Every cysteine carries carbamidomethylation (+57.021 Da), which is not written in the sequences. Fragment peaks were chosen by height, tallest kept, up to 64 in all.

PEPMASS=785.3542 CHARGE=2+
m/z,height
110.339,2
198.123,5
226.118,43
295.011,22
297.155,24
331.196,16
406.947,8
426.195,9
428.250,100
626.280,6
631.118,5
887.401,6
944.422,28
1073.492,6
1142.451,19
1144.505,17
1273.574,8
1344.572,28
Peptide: PQAEAEGGSDAEPPSK
Certainty: 99%
Modifications: none; Share of listed intensity explained: 90%; Bonds covered: 8 of 15; Organism: Homo sapiens; Order taken from the database: P1-Q2, G8-E12, P14-K16
Ions assigned: 331.196 (y(3) +PSK) | 428.250 (y(4) +P) | 887.401 (y(9)) | 944.422 (y(10) +G) | 1073.492 (y(11) +E) | 1144.505 (y(12) +A) | 1273.574 (y(13) +E) | 1344.572 (y(14) +A) | 226.118 (b(2) +PQ) | 297.155 (b(3) +A) | 426.195 (b(4) +E) | 626.280 (b(6) +AE) | 1142.451 (b(12)) | 198.123 (a(2))

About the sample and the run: The sample was prepared from Homo sapiens. Fragmentation by HCD.